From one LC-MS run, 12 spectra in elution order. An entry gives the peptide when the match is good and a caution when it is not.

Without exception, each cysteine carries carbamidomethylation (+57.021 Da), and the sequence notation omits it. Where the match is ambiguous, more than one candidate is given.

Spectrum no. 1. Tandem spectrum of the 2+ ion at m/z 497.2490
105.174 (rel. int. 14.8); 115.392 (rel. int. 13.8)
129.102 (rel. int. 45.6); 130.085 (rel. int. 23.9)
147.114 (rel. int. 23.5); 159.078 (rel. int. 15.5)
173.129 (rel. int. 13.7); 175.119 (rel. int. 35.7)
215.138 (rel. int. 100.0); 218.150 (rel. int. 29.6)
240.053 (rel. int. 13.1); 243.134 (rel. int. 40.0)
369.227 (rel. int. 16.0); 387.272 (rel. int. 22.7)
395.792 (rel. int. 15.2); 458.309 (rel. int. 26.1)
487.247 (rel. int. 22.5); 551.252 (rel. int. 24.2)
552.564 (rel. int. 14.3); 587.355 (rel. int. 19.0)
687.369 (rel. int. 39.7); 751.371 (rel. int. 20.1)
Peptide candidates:
1. LETVM(ox)ADAK (medium)
What each peak is: {"129.102": "y1-H2O+", "130.085": "y1-NH3+", "147.114": "y1+", "215.138": "a2+", "218.150": "y2+", "243.134": "b2+", "551.252": "y5+", "687.369": "y7-CH4SO+", "751.371": "y7+"}

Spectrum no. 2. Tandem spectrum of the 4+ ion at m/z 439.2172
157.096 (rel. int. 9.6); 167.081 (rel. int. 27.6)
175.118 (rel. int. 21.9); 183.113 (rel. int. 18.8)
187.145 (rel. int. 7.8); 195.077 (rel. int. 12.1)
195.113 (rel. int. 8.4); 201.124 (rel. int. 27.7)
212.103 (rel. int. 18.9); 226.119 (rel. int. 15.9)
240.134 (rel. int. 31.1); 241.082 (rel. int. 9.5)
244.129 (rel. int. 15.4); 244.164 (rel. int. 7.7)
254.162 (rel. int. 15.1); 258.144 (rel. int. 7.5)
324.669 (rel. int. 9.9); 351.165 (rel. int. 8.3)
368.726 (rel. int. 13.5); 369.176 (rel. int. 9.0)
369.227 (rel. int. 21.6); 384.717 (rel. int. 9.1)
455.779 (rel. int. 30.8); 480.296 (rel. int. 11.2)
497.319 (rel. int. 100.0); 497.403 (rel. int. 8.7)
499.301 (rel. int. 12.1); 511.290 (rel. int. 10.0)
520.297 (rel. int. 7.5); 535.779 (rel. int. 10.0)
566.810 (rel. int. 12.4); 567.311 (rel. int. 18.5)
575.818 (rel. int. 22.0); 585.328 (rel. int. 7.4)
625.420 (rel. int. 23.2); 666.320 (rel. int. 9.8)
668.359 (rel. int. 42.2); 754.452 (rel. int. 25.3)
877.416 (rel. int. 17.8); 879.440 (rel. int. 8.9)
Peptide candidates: unknown

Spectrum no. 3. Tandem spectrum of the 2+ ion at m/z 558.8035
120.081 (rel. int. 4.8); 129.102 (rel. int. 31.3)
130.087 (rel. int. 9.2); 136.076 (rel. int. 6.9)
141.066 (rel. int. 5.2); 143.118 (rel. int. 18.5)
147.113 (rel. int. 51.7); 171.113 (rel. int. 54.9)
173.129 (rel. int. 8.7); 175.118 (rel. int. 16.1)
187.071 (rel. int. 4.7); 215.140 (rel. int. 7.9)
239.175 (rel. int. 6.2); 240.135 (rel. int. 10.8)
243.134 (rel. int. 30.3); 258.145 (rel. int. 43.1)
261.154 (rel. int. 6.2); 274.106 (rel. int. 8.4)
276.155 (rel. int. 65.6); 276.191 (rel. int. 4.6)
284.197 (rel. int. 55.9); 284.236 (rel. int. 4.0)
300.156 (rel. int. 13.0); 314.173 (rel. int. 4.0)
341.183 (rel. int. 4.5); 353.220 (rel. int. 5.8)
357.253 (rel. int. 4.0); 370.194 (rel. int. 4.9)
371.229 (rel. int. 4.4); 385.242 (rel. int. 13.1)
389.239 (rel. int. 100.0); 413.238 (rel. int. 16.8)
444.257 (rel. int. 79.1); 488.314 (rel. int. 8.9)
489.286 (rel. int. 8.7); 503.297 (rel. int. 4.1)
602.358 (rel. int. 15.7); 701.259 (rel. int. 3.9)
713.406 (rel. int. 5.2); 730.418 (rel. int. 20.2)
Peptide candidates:
1. ADSLQLTAAAR (fairly high)
What each peak is: {"175.118": "y1+", "187.071": "b2+", "274.106": "b3+", "489.286": "y5+", "602.358": "y6+", "713.406": "y7-NH3+", "730.418": "y7+"}

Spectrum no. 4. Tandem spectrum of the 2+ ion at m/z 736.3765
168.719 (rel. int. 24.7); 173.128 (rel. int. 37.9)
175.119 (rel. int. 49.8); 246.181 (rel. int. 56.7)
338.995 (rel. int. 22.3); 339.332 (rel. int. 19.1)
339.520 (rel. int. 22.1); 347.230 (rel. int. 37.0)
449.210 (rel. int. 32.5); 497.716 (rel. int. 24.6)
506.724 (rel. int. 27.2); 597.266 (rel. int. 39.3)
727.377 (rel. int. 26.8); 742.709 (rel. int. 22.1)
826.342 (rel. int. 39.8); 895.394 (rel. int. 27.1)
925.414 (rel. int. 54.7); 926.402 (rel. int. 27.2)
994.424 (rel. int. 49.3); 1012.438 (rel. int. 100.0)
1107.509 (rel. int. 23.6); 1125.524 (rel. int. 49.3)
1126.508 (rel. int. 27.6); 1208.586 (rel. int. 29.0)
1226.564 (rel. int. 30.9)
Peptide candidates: unknown

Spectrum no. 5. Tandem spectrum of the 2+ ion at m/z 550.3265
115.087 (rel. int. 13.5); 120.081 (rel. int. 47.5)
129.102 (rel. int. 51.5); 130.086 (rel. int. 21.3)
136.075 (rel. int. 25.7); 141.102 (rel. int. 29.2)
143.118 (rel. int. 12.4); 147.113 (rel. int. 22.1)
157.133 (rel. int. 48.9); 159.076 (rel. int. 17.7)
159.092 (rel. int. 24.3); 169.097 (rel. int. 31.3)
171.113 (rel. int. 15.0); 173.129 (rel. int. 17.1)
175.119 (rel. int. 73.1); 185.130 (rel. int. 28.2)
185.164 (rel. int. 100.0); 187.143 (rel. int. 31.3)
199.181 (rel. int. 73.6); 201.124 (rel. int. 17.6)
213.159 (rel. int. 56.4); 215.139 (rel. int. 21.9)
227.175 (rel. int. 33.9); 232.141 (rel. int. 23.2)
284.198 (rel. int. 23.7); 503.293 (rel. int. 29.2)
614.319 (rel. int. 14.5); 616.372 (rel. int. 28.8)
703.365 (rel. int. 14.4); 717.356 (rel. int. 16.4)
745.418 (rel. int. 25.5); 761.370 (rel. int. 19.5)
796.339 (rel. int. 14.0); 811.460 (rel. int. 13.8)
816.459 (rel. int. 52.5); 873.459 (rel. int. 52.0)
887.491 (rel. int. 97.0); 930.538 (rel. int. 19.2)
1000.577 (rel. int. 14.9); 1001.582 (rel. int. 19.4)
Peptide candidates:
1. VLAAEISLQR (high)
What each peak is: {"175.119": "y1+", "185.164": "a2+", "213.159": "b2+", "284.198": "b3+", "503.293": "y4+", "616.372": "y5+", "745.418": "y6+", "816.459": "y7+", "887.491": "y8+", "1000.577": "y9+"}

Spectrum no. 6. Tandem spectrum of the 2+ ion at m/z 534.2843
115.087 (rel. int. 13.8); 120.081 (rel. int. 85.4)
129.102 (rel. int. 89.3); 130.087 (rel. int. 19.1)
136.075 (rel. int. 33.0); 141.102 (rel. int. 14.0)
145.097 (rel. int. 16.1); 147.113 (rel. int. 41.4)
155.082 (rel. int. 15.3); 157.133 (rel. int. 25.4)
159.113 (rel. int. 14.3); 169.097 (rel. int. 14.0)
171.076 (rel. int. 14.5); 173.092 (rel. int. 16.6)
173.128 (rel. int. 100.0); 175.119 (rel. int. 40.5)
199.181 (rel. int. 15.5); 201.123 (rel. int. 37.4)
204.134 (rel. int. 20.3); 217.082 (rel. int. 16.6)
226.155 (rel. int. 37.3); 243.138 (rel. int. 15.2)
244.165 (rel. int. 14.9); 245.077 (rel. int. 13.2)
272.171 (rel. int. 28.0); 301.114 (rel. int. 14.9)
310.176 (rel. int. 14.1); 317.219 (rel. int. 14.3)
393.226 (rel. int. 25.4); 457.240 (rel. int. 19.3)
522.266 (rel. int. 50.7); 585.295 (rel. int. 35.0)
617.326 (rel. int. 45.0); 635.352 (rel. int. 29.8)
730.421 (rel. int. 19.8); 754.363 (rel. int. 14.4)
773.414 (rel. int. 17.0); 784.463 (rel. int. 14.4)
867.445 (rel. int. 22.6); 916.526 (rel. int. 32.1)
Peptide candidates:
1. SLLDTDLYK (medium)
What each peak is: {"129.102": "y1-H2O+", "130.087": "y1-NH3+", "136.075": "imm(Y)", "147.113": "y1+", "173.128": "a2+", "201.123": "b2+", "310.176": "y2+", "754.363": "y6+", "867.445": "y7+"}

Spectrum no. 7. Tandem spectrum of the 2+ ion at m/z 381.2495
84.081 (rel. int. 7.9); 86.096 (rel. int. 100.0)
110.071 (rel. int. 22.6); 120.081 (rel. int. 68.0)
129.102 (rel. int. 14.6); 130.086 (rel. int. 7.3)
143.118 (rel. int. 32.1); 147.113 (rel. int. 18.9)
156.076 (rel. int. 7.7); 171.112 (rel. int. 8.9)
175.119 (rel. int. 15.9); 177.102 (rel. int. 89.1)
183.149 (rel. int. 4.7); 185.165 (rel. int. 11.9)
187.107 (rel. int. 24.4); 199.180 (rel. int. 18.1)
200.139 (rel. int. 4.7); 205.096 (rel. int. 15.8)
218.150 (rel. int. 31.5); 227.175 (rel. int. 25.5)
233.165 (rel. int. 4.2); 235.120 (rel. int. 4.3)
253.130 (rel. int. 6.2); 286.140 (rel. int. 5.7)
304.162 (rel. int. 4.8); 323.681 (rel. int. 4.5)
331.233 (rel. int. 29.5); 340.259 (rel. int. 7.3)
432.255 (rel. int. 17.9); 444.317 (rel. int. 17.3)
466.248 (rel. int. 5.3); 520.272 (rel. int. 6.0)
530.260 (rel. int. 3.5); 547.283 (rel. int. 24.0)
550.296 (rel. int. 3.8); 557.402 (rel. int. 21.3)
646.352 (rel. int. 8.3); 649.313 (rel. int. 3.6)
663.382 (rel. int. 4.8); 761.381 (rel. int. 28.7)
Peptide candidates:
1. GFLILAK (fairly high)
What each peak is: {"84.081": "imm(K-NH3)", "86.096": "imm(L/I)", "120.081": "imm(F)", "129.102": "y1-H2O+", "130.086": "y1-NH3+", "147.113": "y1+", "177.102": "a2+", "199.180": "internal LI-CO", "200.139": "y2-H2O+", "205.096": "b2+", "218.150": "y2+", "227.175": "internal LI", "331.233": "y3+", "340.259": "internal LIL", "444.317": "y4+", "557.402": "y5+"}

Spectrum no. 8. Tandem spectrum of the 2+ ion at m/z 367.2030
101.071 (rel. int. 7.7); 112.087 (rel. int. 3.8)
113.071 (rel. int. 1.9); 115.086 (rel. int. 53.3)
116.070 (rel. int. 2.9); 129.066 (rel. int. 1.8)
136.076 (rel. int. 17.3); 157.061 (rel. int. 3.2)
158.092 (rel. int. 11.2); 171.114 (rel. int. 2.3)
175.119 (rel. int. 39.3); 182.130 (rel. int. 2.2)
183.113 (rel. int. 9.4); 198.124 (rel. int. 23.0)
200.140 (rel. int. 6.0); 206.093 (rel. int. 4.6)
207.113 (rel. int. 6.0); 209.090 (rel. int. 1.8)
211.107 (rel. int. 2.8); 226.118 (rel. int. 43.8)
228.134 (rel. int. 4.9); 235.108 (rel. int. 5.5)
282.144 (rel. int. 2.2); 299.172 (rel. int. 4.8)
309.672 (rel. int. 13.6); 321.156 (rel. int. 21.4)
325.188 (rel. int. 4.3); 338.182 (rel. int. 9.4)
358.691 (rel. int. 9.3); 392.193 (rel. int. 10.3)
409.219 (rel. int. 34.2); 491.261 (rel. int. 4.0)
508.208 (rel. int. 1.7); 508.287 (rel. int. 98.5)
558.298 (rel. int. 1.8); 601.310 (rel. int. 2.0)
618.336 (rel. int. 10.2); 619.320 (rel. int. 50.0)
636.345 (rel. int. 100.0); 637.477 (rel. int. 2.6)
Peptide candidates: not identified

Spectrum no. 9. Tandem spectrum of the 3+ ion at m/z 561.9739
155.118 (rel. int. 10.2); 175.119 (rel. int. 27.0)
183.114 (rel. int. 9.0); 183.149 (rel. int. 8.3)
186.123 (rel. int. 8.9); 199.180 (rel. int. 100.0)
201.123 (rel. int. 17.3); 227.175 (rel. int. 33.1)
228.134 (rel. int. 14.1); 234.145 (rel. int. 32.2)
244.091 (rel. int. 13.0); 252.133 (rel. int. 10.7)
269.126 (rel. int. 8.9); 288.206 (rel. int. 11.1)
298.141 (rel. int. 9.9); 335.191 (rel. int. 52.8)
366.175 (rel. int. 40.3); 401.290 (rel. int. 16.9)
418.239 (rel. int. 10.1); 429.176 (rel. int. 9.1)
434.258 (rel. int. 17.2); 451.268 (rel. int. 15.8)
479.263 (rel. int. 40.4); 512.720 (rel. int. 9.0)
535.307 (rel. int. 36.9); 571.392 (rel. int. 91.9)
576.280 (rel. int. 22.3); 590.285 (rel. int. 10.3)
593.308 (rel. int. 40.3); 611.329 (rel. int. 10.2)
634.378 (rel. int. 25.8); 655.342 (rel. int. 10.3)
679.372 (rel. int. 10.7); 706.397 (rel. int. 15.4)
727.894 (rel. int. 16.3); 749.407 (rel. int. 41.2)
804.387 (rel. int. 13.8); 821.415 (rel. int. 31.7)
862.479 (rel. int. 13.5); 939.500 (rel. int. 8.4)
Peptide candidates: unknown

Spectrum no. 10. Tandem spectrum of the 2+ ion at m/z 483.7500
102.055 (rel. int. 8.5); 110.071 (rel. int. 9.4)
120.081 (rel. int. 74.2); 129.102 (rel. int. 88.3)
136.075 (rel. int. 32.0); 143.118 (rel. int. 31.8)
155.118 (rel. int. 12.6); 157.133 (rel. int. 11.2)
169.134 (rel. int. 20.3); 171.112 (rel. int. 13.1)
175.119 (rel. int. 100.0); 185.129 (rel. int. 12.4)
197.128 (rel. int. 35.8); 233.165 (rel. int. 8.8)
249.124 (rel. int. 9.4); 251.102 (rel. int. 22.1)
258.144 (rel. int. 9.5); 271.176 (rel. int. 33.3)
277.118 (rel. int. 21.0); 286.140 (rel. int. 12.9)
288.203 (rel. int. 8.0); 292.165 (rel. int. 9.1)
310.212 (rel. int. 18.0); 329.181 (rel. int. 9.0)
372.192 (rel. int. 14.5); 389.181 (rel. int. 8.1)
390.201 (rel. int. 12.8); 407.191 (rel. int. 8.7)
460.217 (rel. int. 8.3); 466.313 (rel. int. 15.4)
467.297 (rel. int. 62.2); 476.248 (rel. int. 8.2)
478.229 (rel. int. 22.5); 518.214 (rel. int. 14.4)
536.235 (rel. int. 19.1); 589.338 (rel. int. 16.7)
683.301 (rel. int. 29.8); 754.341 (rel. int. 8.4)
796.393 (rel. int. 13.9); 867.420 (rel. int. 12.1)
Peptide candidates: none found

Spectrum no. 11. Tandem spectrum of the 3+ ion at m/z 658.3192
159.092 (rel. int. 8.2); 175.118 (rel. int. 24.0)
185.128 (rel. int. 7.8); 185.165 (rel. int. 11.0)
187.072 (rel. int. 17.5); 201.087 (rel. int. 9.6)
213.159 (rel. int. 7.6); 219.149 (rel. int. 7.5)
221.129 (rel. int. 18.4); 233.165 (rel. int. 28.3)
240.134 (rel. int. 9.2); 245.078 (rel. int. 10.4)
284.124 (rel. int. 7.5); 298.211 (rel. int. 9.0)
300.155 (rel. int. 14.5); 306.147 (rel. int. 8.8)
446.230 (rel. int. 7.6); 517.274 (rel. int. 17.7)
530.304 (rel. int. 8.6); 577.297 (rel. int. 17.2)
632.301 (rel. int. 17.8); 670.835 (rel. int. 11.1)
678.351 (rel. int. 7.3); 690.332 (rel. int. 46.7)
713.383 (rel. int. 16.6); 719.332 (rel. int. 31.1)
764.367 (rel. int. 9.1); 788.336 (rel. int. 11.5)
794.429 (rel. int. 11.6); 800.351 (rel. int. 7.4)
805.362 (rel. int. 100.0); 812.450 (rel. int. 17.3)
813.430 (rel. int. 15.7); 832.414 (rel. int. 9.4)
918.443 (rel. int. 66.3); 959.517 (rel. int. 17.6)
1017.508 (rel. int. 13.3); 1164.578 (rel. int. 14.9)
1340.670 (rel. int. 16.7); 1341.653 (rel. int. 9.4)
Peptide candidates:
1. LFDEQPDAMLHVGPFEK (low)
What each peak is: {"233.165": "a2+", "577.297": "y5+", "670.835": "y12++", "690.332": "b12-NH3++", "813.430": "y7+", "1340.670": "y12+"}

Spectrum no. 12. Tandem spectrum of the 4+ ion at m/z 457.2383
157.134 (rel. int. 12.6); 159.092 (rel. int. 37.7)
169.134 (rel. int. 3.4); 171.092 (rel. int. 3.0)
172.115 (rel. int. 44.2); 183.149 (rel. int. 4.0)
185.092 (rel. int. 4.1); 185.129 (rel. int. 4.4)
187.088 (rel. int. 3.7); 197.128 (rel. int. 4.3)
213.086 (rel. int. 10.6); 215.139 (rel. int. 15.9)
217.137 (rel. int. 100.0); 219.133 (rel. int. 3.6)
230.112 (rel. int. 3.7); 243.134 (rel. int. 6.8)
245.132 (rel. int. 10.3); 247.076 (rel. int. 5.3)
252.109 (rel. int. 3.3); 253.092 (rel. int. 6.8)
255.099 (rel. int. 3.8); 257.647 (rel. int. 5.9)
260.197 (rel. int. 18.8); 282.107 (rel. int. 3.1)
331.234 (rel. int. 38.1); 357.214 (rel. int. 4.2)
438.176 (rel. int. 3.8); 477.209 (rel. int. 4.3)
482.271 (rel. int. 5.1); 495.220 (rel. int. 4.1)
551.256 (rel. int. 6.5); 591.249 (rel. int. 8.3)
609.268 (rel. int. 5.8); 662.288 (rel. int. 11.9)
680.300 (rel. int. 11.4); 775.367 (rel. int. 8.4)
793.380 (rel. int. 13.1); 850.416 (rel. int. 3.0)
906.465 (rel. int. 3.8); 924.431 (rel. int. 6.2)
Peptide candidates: unidentified

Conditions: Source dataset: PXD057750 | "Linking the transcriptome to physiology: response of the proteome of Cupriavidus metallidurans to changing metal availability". Taxon: Cupriavidus metallidurans CH34. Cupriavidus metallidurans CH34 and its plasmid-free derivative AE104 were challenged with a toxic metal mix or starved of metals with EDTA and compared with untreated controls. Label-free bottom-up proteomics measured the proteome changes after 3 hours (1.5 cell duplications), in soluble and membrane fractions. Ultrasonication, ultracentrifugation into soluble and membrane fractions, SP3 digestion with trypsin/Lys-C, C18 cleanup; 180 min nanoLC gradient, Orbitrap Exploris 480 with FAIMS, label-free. Proteins were digested with trypsin. Acquired on Orbitrap Exploris 480 with HCD.